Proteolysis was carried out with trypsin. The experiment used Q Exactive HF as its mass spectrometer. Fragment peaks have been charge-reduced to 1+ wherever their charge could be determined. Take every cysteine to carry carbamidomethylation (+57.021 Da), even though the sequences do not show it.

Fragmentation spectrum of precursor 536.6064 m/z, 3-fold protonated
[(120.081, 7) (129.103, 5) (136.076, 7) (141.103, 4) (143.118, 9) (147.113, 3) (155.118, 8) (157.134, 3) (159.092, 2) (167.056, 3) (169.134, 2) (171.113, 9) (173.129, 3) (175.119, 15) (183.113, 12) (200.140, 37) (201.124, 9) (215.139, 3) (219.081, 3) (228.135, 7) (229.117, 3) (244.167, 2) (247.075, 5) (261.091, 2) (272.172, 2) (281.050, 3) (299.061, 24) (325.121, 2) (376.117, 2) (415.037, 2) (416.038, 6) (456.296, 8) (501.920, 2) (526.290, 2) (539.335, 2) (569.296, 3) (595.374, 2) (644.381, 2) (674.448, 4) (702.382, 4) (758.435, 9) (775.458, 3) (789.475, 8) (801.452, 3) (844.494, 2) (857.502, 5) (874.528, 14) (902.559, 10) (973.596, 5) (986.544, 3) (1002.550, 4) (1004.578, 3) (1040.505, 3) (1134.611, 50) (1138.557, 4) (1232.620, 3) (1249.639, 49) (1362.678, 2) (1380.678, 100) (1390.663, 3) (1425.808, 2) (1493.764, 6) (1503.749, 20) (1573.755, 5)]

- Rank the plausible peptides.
  1. NLMDMEVYRPLAR (very strong)

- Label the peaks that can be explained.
  imm. Y (136.08); y1 (175.12); a2 (200.14); EV-CO internal (201.12); MD-CO internal (219.08); b2 (228.14); EV internal (229.12); MD internal (247.08); ME internal (261.09); DME internal (376.12); y4 (456.30); y5-NH3 (595.37); y6-NH3 (758.44); y6 (775.46); y7-NH3 (857.50); y7 (874.53); y8-NH3 (986.54); y9 (1134.61); y10-NH3 (1232.62); y10 (1249.64); y11 (1380.68); y12 (1493.76)

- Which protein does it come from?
  Flavin reductase like domain-containing protein (SMACR_05303, A0A8S8ZZ50), residues 270 to 282.

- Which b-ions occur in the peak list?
  b2.